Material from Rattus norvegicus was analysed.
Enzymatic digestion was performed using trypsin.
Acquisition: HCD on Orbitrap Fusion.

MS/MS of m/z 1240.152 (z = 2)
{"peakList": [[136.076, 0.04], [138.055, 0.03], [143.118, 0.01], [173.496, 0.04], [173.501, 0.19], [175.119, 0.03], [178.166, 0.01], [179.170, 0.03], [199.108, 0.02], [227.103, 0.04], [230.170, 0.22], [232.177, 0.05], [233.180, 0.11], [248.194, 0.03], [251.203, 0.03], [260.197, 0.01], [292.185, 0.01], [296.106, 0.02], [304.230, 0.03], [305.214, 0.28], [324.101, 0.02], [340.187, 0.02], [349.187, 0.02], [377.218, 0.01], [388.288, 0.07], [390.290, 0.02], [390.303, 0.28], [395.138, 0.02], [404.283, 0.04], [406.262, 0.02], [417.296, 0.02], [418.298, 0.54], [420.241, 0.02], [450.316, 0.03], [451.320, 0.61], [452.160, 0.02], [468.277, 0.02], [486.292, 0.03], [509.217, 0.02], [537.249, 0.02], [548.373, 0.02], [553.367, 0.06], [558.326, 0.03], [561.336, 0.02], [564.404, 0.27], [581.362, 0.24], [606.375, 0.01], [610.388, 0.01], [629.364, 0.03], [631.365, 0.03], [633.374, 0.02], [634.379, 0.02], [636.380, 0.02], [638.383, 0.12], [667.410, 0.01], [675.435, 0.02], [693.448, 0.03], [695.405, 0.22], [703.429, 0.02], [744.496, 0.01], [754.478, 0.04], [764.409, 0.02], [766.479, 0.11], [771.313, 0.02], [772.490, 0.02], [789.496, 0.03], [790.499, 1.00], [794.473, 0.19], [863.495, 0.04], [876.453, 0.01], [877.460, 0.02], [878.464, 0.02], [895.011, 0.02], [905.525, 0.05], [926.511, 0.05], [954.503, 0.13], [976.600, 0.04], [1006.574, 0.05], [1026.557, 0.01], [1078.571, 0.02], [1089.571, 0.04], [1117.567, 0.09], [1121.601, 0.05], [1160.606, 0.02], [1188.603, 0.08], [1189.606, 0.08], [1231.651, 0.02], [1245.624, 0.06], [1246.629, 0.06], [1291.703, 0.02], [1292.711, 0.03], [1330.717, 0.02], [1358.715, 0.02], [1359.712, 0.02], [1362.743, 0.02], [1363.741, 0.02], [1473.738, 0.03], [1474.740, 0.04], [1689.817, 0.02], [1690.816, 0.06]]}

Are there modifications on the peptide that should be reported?
The answer is yes: a TMTpro tag on the N-terminus, carbamidomethylation on C6 and a TMTpro tag on K17.

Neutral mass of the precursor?
2478.289 Da, obtained as 2 × (m/z − 1.00728).

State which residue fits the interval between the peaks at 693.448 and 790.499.
Between the peaks lies a gap of 97.051, matching proline (P), for which the residue mass is 97.053.

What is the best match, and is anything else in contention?
[TMTpro]-LYGGVC[Carbamidomethyl]YAGIDTDPELK[TMTpro]
Assignment confidence: firm
Other possibilities: -

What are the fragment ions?
451.32 [y1]; 564.40 [y2]; 693.45 [y3]; 790.50 [y4]; 905.53 [y5]; 1006.57 [y6]; 1121.60 [y7]; 1291.70 [y9]; 1362.74 [y10]; 418.30 [b1]; 581.36 [b2]; 638.38 [b3]; 695.41 [b4]; 794.47 [b5]; 954.50 [b6]; 1117.57 [b7]; 1188.60 [b8]; 1245.62 [b9]; 1358.72 [b10]; 1473.74 [b11]; 1689.82 [b13]; 675.44 [y3-H2O]; 772.49 [y4-H2O]; 390.30 [a1]; 553.37 [a2]; 610.39 [a3]; 667.41 [a4]; 766.48 [a5]; 926.51 [a6]; 1089.57 [a7]; 1160.61 [a8]; 1330.72 [a10]; 1231.65 [parent-NH3++]; 199.11 [internal-PE-CO]; 227.10 [internal-PE]; 296.11 [internal-C[Carbamidomethyl]Y-CO]; 324.10 [internal-C[Carbamidomethyl]Y]; 340.19 [internal-PEL]; 395.14 [internal-C[Carbamidomethyl]YA]; 452.16 [internal-C[Carbamidomethyl]YAG]; 136.08 [Y immonium]; 305.21 [intact tag]; 1189.61 [b8 isotope]; 1246.63 [b9 isotope]; 1292.71 [y9 isotope]; 1359.71 [b10 isotope]; 1363.74 [y10 isotope]; 1474.74 [b11 isotope]

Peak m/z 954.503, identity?
You are looking at b6 at m/z 954.503, which corresponds to the first 6 residues (LYGGVC), charge 1+.

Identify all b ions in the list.
b1, b2, b3, b4, b5, b6, b7, b8, b9, b10, b11 and b13.

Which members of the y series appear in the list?
y1, y2, y3, y4, y5, y6, y7, y9 and y10.